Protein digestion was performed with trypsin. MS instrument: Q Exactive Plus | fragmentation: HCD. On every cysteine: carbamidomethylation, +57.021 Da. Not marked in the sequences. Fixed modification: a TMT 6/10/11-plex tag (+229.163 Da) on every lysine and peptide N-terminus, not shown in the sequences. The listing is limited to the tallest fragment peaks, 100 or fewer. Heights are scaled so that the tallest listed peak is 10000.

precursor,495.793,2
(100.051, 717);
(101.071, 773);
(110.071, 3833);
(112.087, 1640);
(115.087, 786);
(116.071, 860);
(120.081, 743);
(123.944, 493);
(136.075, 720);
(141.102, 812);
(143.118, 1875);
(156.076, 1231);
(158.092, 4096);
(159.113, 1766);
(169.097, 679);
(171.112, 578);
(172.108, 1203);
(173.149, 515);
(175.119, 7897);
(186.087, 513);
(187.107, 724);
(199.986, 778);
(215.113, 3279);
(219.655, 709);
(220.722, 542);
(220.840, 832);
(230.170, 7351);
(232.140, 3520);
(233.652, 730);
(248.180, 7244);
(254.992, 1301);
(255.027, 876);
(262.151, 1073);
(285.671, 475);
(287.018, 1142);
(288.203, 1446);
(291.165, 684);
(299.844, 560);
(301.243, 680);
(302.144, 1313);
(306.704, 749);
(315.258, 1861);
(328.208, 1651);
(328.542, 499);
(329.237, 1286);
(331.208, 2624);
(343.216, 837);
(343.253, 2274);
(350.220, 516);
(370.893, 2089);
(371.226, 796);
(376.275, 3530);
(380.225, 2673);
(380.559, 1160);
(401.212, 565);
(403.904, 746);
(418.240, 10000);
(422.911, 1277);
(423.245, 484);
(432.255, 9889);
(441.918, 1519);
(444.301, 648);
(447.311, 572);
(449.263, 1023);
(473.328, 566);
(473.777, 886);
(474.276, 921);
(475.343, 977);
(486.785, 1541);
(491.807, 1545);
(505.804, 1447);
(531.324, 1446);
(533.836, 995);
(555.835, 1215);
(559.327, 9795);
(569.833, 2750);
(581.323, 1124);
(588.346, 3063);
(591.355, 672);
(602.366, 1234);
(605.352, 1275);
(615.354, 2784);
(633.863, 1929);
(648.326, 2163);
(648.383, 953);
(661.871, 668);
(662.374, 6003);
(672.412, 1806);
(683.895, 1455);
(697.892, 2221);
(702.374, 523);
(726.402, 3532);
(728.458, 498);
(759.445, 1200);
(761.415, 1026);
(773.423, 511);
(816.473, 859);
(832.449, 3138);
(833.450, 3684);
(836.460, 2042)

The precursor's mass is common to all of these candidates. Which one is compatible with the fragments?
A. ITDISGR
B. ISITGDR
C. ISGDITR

Which one? A, ITDISGR. Ion matches (b and y): 10 for A, 4 for B and 4 for C.

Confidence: almost certain
Fragment ions: {"y1": 175.119, "y2": 232.140, "y4": 432.255, "y6": 648.326, "b1": 343.253, "b2": 444.301, "b3": 559.327, "b4": 672.412, "b5": 759.445, "b6": 816.473, "y1-NH3": 158.092, "y2-NH3": 215.113, "y3-NH3": 302.144, "a1": 315.258, "parent-H2O++": 486.785, "imm. R-NH3": 112.087, "tag ion": 230.170}